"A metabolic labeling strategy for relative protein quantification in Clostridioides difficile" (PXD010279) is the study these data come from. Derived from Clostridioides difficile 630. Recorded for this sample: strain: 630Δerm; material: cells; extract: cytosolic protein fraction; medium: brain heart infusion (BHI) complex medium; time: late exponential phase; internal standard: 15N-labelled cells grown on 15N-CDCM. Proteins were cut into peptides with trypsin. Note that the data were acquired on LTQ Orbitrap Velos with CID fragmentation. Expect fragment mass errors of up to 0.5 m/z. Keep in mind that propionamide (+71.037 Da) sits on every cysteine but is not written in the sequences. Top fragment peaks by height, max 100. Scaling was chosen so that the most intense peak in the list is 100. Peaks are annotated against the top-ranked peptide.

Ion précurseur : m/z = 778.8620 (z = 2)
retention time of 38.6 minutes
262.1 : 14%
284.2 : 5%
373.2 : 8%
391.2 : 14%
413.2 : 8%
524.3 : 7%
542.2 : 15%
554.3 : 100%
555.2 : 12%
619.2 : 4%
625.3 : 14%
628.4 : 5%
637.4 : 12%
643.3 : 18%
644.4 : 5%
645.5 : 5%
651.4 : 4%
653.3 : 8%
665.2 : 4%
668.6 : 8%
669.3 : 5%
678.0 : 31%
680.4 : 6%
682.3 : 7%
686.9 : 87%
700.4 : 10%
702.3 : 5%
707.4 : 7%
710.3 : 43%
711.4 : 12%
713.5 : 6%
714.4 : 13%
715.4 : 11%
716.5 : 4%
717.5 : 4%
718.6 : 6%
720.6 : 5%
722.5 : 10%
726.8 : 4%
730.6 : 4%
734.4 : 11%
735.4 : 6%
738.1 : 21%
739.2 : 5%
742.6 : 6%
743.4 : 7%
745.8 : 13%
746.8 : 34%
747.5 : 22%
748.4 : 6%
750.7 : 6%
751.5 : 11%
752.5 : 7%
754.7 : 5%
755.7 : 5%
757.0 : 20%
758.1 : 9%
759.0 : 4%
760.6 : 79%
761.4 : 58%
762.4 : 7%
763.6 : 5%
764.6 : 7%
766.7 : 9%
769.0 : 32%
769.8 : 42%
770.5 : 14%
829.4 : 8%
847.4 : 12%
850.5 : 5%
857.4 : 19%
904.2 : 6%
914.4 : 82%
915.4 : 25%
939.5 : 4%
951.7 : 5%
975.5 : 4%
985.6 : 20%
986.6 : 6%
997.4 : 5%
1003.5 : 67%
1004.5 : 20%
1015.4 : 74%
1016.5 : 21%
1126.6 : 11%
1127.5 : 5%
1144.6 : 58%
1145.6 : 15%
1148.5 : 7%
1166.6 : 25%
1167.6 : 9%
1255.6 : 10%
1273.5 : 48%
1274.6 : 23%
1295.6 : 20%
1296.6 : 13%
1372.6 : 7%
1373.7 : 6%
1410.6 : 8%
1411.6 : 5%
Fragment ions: 262.1 is y2, 391.2 is y3, 554.3 is y4, 653.3 is y5, 710.3 is y6, 857.4 is y7, 914.4 is y8, 1015.4 is y9, 1144.6 is y10, 1273.5 is y11, 637.4 is y11^2+, 1372.6 is y12, 686.9 is y12^2+, 722.5 is y13^2+, 284.2 is b3, 413.2 is b4, 542.2 is b5, 643.3 is b6, 700.4 is b7, 847.4 is b8, 1003.5 is b10, 1166.6 is b11, 1295.6 is b12, 1410.6 is b13, 373.2 is y3-18, 997.4 is y9-18, 1126.6 is y10-18, 678.0 is y12-18^2+, 524.3 is b5-18, 625.3 is b6-18, 682.3 is b7-18, 829.4 is b8-18, 1148.5 is b11-18, 975.5 is a10, 769.8 is parent-18^2+, 555.2 is y4 isotope, 644.4 is b6 isotope, 711.4 is y6 isotope, 915.4 is y8 isotope, 1004.5 is b10 isotope, 1016.5 is y9 isotope, 1145.6 is y10 isotope, 1167.6 is b11 isotope, 1274.6 is y11 isotope, 1296.6 is b12 isotope, 1373.7 is y12 isotope, 1411.6 is b13 isotope
Possible peptides:
1. LAVEETGM[Oxidation]GVYEDK, probability 99%
Molecular formula: C66H105N15O26S
Calculated mass: 1555.7076 Da
Backbone bonds with an ion: 13 of 13
From protein: Succinate-semialdehyde dehydrogenase (NAD(P)+) (sucD, Q185L7)
Position in protein: 59-72
Order not shown by the fragments: none